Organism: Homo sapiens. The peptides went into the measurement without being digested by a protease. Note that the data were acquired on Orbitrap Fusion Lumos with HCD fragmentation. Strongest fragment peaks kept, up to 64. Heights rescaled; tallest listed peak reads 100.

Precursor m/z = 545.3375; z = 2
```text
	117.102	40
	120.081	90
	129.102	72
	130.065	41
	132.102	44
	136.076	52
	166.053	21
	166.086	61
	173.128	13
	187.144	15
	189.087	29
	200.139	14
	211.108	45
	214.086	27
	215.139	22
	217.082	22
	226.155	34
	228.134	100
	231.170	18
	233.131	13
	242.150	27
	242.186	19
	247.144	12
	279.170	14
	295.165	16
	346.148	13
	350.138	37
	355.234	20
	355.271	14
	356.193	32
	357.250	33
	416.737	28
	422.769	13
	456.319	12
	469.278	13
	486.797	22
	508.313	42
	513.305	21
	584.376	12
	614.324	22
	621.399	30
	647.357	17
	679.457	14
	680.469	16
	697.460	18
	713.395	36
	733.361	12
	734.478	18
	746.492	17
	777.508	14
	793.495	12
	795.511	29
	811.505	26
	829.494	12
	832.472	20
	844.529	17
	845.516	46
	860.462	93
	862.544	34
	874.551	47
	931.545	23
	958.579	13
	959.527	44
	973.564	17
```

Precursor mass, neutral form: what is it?
Applying (m/z − 1.00728) × 2 yields 1088.660 Da.

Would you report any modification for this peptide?
The answer is no.

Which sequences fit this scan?
VQQLLKTLF 0.99

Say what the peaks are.
120.081: imm(F), 166.086: y1, 200.139: a2, 211.108: b2-NH3, 228.134: b2, 279.170: y2, 355.234: internal QLL, 355.271: internal LLK, 356.193: b3, 422.769: y7-H2O^2, 456.319: internal LLKT, 469.278: b4, 486.797: y8-H2O^2, 508.313: y4, 621.399: y5, 734.478: y6, 793.495: b7-H2O, 811.505: b7, 844.529: y7-H2O, 845.516: y7-NH3, 862.544: y7, 973.564: y8-NH3

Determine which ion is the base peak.
m/z 228.134 is b2: the first 2 residues (VQ), charge 1+.

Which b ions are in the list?
b2, b3, b4 and b7.

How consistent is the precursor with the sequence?
Theoretical m/z = 545.3370, thus error = +1.0 ppm.